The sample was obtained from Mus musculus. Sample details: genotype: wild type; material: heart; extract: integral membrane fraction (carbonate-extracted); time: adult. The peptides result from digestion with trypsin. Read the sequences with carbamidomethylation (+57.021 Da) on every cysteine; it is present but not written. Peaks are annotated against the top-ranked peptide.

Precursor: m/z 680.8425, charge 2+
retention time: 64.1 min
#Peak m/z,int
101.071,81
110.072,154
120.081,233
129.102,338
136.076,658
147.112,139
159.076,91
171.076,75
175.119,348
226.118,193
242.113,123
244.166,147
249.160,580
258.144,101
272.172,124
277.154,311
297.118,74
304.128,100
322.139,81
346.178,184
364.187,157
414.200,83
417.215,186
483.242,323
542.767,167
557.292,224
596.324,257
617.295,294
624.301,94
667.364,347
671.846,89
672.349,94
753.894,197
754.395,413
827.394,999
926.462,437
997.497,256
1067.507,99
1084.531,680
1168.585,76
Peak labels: 175.119 y1 +R, 483.242 y4 +GNH, 596.324 y5 +L, 667.364 y6 +A, 827.394 y7 +C, 414.200 y7^2, 926.462 y8 +V, 997.497 y9 +A, 1084.531 y10 +S, 542.767 y10^2, 624.301 y11^2 +Y, 277.154 b2 +LY, 364.187 b3 +S, 1067.507 y10-NH3, 346.178 b3-H2O, 417.215 b4-H2O, 249.160 a2, 159.076 internal SA, 258.144 internal SAV, 304.128 internal YSA-H2O, 322.139 internal YSA, 110.072 H immonium, 136.076 Y immonium
Suggested sequence: LYSAVCALGNHR
Estimated probability: 99%
Modified residues: only the fixed ones
Elemental formula: C58H93N19O17S
Theoretical neutral mass: 1359.6718 Da
Intensity explained: 70%
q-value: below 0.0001